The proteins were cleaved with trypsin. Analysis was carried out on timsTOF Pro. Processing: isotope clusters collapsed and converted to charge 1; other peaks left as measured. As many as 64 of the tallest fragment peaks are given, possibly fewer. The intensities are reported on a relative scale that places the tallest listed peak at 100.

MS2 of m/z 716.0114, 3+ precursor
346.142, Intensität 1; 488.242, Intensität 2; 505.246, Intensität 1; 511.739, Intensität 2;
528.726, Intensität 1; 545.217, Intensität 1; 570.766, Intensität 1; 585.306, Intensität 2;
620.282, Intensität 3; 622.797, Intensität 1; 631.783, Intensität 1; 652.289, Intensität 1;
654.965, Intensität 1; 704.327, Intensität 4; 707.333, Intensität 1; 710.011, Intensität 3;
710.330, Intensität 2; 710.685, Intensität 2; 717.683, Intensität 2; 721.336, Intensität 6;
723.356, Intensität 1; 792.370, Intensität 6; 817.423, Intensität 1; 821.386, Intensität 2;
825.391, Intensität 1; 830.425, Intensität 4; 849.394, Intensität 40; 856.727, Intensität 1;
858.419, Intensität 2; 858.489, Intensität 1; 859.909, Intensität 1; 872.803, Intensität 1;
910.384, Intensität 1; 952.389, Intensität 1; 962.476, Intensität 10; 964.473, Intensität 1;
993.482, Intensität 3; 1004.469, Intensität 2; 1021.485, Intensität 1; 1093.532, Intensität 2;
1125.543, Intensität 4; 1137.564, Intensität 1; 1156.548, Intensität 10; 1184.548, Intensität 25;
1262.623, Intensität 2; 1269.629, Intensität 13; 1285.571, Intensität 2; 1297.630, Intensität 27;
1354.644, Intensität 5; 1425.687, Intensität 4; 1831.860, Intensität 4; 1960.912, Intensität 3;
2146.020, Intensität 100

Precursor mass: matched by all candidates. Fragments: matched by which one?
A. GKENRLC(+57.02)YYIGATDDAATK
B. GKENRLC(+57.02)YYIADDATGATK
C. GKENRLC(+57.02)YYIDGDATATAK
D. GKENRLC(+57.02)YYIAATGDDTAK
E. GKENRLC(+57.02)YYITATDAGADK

Answer: A

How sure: 0.99
Matched peaks: 585.306 [b(5)] | 620.282 [y(6)] | 710.011 [p-H2O+++] | 710.330 [p-NH3+++] | 721.336 [y(7)] | 792.370 [y(8)] | 821.386 [b(14)++] | 830.425 [a(7)] | 849.394 [y(9)] | 858.419 [b(7)] | 962.476 [y(10)] | 1004.469 [b(8)-NH3] | 1021.485 [b(8)] | 1125.543 [y(11)] | 1156.548 [a(9)] | 1184.548 [b(9)] | 1269.629 [a(10)] | 1297.630 [b(10)] | 1354.644 [b(11)] | 1425.687 [b(12)] | 1831.860 [y(16)] | 1960.912 [y(17)] | 2146.020 [p]